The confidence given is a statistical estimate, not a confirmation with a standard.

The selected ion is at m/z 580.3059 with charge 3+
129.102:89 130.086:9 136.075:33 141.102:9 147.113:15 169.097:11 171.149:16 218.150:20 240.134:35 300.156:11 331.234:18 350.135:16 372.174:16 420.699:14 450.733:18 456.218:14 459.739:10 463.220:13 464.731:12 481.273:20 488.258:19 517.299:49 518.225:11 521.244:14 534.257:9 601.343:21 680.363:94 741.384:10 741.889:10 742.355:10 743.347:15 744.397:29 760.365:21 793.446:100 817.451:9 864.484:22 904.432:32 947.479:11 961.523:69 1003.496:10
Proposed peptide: EKYDKNPALYGELAK (99%)
Formula: C79H123N19O25; Intensity explained: 65%; Cleavages seen: 9 of 14; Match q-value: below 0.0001
Labelled peaks: 129.10: y(1)-H2O; 130.09: y(1)-NH3; 136.08: imm(Y); 141.10: internal PA-CO; 147.11: y(1); 169.10: internal PA; 218.15: y(2); 240.13: b(2)-H2O; 300.16: internal GEL; 331.23: y(3); 350.14: internal YGE; 463.22: internal LYGE; 464.73: b(8)-H2O++; 481.27: y(9)++; 517.30: y(5); 518.23: b(4)-H2O; 680.36: y(6); 741.38: y(13)++; 741.89: y(13)++ isotope; 760.37: b(6)-H2O; 793.45: y(7); 864.48: y(8)

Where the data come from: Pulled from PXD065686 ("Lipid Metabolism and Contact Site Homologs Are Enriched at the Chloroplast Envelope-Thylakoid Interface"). Derived from Lathyrus oleraceus. Proteins were subjected to digestion with trypsin. Run on Orbitrap Eclipse.